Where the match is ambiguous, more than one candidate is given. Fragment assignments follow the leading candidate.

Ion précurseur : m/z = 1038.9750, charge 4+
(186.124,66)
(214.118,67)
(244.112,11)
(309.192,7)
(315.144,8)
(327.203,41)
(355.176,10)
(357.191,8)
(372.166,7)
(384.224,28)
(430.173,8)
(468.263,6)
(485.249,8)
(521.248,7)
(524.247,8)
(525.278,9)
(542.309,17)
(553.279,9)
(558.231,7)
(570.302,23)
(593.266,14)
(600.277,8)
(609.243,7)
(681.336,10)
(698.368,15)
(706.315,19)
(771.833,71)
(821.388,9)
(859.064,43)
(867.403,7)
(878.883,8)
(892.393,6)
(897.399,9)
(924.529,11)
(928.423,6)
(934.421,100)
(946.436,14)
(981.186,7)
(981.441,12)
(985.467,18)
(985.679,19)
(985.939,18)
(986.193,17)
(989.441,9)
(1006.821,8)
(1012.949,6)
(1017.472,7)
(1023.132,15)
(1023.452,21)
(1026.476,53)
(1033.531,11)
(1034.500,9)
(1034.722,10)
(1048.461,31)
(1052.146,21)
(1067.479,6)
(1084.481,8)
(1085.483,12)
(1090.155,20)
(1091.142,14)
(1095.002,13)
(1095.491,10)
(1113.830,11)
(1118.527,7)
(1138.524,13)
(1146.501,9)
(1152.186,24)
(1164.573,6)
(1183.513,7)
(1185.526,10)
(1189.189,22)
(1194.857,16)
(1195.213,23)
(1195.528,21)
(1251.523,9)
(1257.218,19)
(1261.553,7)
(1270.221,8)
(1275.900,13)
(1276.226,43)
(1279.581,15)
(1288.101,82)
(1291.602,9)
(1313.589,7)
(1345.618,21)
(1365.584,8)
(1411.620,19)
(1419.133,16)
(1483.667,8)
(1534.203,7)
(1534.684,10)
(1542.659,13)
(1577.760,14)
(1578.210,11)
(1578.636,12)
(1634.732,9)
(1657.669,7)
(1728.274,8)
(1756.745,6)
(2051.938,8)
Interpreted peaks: 186.124 [a2], 214.118 [b2], 309.192 [b3-H2O], 315.144 [internal WQ], 327.203 [b3], 357.191 [internal LGW], 372.166 [internal GWQ], 384.224 [b4], 430.173 [internal WQD], 485.249 [internal LGWQ], 521.248 [y5], 524.247 [internal PTTSH], 542.309 [a5], 553.279 [b5-NH3], 570.302 [b5], 593.266 [y11++], 681.336 [b6-NH3], 698.368 [b6], 706.315 [y13++], 771.833 [y14++], 859.064 [y24+++], 867.403 [b8-NH3], 878.883 [y16++], 897.399 [y25+++], 928.423 [y17++], 934.421 [y9], 946.436 [y26+++], 981.441 [b9-NH3], 989.441 [y27+++], 1017.472 [y19-H2O++], 1023.132 [y28+++], 1026.476 [y19++], 1048.461 [y10], 1052.146 [y29+++], 1067.479 [b10-H2O], 1085.483 [b10], 1090.155 [y30+++], 1095.002 [y20++], 1113.830 [y31+++], 1138.524 [y21++], 1152.186 [y32+++], 1185.526 [y11], 1194.857 [y33+++], 1275.900 [y35+++], 1276.226 [y35+++ 13C], 1279.581 [y24-NH3++], 1288.101 [y24++], 1313.589 [y36+++], 1345.618 [y25++], 1411.620 [y13], 1419.133 [y26++], 1483.667 [y27++], 1534.203 [y28++], 1542.659 [y14], 1634.732 [y30++], 1657.669 [y15], 1756.745 [y16], 2051.938 [y19]
Candidate: NVLGWQDANSTEFDPTTSHPVVVDMPEHNPGQMGGTMR picked at isotope +1 - 0.85; anything else - 0.15
PTMs: none | Formula: C176H267N51O60S3 | Calculated monoisotopic mass: 4150.8571 Da | Backbone bonds with an ion: 25 of 37 | Protein match: CTP synthase 1 (CTPS1, P17812) | Position in protein: 412-449 | Organism: Homo sapiens | Neutral mass: 4151.871 Da (M+1 peak) | Residues the ladder does not order: N1-V2, P15-T17, P20-V21, P26-E27, P30-M33, G34-R38

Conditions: The sample derives from Homo sapiens. The sample: material: cell lysate tryptic digest; method: 1D RP UHPLC-MS/MS, 240 min gradient. The digestion used trypsin. Acquired with HCD fragmentation.